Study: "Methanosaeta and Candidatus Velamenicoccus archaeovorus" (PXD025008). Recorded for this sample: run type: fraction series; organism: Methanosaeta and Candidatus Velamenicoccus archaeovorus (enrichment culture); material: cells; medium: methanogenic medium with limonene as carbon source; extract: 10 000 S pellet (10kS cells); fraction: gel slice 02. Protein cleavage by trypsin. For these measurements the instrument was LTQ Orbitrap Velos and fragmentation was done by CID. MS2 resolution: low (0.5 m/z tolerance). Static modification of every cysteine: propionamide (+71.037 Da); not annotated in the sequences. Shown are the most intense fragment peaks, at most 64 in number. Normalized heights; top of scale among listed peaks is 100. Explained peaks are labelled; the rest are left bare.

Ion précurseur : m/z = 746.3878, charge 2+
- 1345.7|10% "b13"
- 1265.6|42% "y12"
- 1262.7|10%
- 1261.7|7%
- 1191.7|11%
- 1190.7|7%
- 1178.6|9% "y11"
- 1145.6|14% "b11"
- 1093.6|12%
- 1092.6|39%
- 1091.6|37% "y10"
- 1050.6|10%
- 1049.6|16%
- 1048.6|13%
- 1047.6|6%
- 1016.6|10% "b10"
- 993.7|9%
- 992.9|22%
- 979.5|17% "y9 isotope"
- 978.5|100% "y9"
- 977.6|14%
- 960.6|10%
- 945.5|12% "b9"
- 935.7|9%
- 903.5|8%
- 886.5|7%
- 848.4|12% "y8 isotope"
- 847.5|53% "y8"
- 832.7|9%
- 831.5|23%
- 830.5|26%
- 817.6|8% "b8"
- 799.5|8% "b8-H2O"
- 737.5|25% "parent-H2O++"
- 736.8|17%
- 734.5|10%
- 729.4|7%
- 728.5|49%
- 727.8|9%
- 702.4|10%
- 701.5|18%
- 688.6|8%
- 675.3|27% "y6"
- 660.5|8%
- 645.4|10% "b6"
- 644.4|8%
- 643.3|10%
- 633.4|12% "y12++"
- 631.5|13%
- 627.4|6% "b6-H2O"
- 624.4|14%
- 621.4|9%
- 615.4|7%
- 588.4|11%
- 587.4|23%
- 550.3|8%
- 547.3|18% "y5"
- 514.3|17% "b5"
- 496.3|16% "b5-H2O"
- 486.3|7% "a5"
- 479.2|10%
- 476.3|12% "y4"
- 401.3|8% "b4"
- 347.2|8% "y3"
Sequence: LISSLMTAQAEAEK (prob. 0.99)
Mods: none; Formula: C63H110N16O23S; Theoretical neutral mass: 1490.7650 Da; Precursor mass error: -2.7 ppm; Share of listed intensity explained: 49%; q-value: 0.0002; Observed mass: 1490.761 Da; Residues the ladder does not order: T7-A8, A12-E13